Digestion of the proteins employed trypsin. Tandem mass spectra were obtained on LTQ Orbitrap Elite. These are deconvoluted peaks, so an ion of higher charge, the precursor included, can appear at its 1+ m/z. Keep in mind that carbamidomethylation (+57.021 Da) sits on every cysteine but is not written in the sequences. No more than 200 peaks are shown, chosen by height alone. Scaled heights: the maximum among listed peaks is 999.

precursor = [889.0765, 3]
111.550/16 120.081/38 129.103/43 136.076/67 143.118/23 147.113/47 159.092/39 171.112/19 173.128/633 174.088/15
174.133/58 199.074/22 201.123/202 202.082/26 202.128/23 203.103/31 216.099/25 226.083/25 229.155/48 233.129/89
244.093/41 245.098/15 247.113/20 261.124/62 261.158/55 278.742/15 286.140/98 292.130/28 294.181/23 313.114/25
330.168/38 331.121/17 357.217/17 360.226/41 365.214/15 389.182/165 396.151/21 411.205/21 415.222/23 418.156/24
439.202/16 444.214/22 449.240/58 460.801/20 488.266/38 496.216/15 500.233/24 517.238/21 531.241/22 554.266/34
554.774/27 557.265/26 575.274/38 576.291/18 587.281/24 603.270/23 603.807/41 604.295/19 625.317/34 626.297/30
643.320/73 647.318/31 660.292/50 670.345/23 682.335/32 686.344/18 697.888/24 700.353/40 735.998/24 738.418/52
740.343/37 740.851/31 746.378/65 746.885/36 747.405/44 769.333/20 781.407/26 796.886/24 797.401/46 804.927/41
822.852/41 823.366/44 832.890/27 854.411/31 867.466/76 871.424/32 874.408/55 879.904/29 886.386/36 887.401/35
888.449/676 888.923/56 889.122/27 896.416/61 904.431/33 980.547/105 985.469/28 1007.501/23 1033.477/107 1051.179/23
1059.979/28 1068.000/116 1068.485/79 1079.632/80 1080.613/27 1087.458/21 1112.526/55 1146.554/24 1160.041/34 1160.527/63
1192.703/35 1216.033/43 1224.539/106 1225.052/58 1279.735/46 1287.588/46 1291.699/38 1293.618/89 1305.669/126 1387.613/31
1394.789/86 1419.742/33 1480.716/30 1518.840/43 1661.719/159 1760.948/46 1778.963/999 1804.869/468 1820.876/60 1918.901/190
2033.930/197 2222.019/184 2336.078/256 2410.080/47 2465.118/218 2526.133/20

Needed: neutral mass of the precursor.
2664.208 Da, the result of (m/z minus 1.00728) times 3.

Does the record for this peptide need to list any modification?
No modifications to list.

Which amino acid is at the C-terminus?
Lysine [K].

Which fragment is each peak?
ion	m/z
imm F	120.081
y1-H2O	129.103
y1	147.113
imm W	159.092
a2	173.128
int. NS-CO	174.088
a2+i	174.133
b2	201.123
int. NS	202.082
b2+i	202.128
int. EN-CO	216.099
int. EN-H2O	226.083
int. EN	244.093
int. EN+i	245.098
y2	294.181
b3	330.168
y3	365.214
int. NSTD	418.156
b4	444.214
y9^2	517.238
b5	531.241
y11^2	647.318
y12^2	740.343
y12^2+i	740.851
y13^2	796.886
y14^2	854.411
y8	896.416
y9	1033.477
y18^2	1068.000
y10	1146.554
y20-NH3^2	1160.041
y21-NH3^2	1224.539
y11	1293.618
y15	1804.869
y16	1918.901
y17	2033.930
y19	2222.019
y20	2336.078
y21	2465.118

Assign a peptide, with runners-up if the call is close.
SIENSTDNPDLWFLHDQNSSAFK (99%)